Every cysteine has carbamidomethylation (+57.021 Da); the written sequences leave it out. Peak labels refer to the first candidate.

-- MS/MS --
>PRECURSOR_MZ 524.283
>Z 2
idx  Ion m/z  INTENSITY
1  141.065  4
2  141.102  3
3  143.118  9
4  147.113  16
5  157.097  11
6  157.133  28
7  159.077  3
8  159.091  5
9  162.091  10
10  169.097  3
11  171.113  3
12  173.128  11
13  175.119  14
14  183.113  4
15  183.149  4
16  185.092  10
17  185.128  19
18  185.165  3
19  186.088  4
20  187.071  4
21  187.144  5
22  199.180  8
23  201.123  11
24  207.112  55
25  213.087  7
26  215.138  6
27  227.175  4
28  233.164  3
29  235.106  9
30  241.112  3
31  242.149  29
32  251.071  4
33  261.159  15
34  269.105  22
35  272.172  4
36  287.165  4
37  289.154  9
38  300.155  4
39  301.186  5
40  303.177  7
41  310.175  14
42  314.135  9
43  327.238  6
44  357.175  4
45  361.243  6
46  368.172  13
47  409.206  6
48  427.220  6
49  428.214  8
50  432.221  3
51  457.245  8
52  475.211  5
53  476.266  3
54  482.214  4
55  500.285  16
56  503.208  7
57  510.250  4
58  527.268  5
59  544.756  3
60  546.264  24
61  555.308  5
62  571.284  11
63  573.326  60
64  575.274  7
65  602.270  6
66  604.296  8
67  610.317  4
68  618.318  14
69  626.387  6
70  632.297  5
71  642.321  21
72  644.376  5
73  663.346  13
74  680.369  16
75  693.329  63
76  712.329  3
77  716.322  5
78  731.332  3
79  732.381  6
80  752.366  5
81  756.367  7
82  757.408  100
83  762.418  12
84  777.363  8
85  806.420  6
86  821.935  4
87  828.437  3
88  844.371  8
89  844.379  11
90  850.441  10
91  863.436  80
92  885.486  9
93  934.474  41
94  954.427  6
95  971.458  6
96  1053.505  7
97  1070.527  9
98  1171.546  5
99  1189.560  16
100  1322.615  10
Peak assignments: {"y1 +R": 175.119, "y2 +Q": 303.177, "y3 +E": 432.221, "y4 +N": 546.264, "y5 +F": 693.329, "y6 +L": 806.420, "y7 +G": 863.436, "y8 +A": 934.474, "b2 +LA": 185.128, "b3 +G": 242.149, "a2": 157.133}
Assignment: LAGLFNEQR
ID confidence: 0.99
Chemical formula: C46H74N14O14
Monoisotopic mass: 1046.5509 Da
Source protein: Hypoxia up-regulated protein 1 (HYOU1, Q9Y4L1)
Residues: 283-291
Species: Homo sapiens
Precursor neutral mass: 1046.551 Da

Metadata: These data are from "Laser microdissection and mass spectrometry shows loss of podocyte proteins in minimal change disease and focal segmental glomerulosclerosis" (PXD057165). Organism(s): Homo sapiens. Recorded for this sample: material: kidney glomeruli (laser-microdissected, FFPE biopsy); clinical group: membranous nephropathy. Digestion of the proteins employed trypsin. Measurements were performed with Q Exactive as the instrument.